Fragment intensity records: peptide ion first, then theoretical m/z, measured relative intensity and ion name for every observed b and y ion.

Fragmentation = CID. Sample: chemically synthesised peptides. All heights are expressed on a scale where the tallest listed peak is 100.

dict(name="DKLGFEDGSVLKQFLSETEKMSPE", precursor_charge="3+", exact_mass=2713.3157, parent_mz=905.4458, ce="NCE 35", productMz=[281.155, 296.144, 332.145, 357.213, 403.190, 411.189, 414.235, 463.186, 475.217, 519.226, 561.303, 575.768, 581.293, 591.281, 645.340, 649.303, 690.346, 713.332, 720.323, 777.379, 782.904, 805.373, 821.371, 839.446, 862.394, 882.962, 883.456, 926.972, 949.426, 950.414, 955.482, 998.007, 1012.996, 1037.446, 1048.495, 1062.528, 1077.517, 1126.576, 1150.530, 1161.579, 1179.562, 1192.096, 1235.612, 1236.104, 1284.139, 1289.674, 1297.598, 1417.732, 1425.657, 1553.752, 1564.801, 1666.836, 1677.885, 1764.917, 1765.904, 1893.959, 1909.958, 1995.007], RelativeIntensity=[1, 1, 2, 2, 1, 1, 1, 1, 1, 1, 2, 1, 1, 3, 1, 1, 3, 1, 4, 3, 7, 9, 12, 13, 3, 4, 4, 1, 5, 5, 12, 3, 6, 14, 5, 7, 7, 10, 8, 8, 27, 17, 100, 100, 1, 3, 4, 1, 2, 1, 1, 1, 1, 1, 1, 1, 1, 1], assignment=["b5++", "y5++", "y3", "b3", "b7++", "y7++", "b4", "y4", "b9++", "y9++", "b5", "y10++", "b11++", "y5", "b12++", "y11++", "b6", "y12++", "y6", "y13++", "b14++", "b7", "y7", "b15++", "b8", "b16++", "y15++", "y16++", "b9", "y8", "y17++", "b18++", "y18++", "y9", "b10", "b19++", "y19++", "b20++", "y10", "b11", "y21++", "b21++", "b22++", "y22++", "b23++", "b12", "y11", "b13", "y12", "y13", "b14", "y14", "b15", "b16", "y15", "b17", "y17", "b18"])

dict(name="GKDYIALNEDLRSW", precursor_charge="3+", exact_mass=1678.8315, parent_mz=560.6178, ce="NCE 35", productMz=[186.124, 205.097, 281.161, 289.153, 292.129, 301.151, 324.671, 338.674, 381.213, 403.196, 438.235, 448.230, 464.214, 516.759, 552.278, 560.269, 561.314, 577.298, 608.820, 616.812, 648.335, 676.341, 690.351, 694.862, 738.378, 747.865, 761.419, 805.384, 811.912, 875.462, 919.427, 1004.505, 1032.511, 1103.548, 1119.532, 1232.616], RelativeIntensity=[3, 21, 2, 1, 34, 3, 3, 5, 14, 8, 10, 44, 10, 31, 4, 1, 2, 41, 12, 5, 47, 91, 10, 61, 100, 5, 52, 34, 3, 10, 30, 2, 2, 3, 4, 1], assignment=["b2", "y1", "y4++", "b5++", "y2", "b3", "b6++", "y5++", "b7++", "y6++", "b8++", "y3", "b4", "y8++", "y9++", "b10++", "y4", "b5", "y10++", "b11++", "b6", "y5", "y11++", "b12++", "b13++", "y12++", "b7", "y6", "y13++", "b8", "y7", "b9", "y8", "y9", "b10", "b11"])

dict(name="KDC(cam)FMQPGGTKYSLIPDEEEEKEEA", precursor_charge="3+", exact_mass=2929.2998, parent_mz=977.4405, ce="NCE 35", productMz=[276.118, 303.142, 348.140, 367.664, 404.160, 432.185, 454.194, 476.235, 511.215, 551.228, 554.220, 602.746, 605.278, 659.288, 682.269, 707.318, 715.830, 734.320, 750.834, 759.346, 807.376, 810.327, 840.878, 863.363, 863.918, 904.925, 907.380, 912.445, 955.449, 964.402, 969.958, 992.405, 1021.423, 1034.479, 1060.997, 1107.432, 1122.471, 1125.026, 1163.522, 1190.547, 1204.485, 1228.043, 1250.566, 1264.081, 1292.091, 1317.569, 1344.096, 1356.612, 1413.629, 1430.653, 1500.661, 1517.685, 1613.745, 1680.749, 1726.829, 1808.844, 1909.891], RelativeIntensity=[1, 1, 1, 1, 1, 1, 1, 4, 1, 4, 3, 5, 9, 2, 11, 6, 2, 5, 5, 4, 12, 38, 7, 4, 70, 23, 4, 5, 28, 4, 1, 8, 3, 5, 18, 6, 6, 1, 8, 2, 100, 9, 5, 4, 9, 12, 13, 1, 1, 2, 1, 4, 2, 2, 5, 1, 1], assignment=["b4++", "y5++", "y3", "y6++", "b3", "y7++", "b7++", "y4", "b9++", "b4", "y9++", "y10++", "y5", "y11++", "b5", "b12++", "y12++", "y6", "b13++", "y13++", "b14++", "b6", "y14++", "y7", "b15++", "y15++", "b7", "b16++", "y16++", "b8", "b17++", "y8", "b9", "b18++", "y19++", "y9", "b10", "y20++", "b20++", "y21++", "y10", "b21++", "b11", "y22++", "b22++", "y11", "y23++", "b23++", "b12", "y12", "b13", "y13", "b14", "y14", "b15", "y15", "y16"])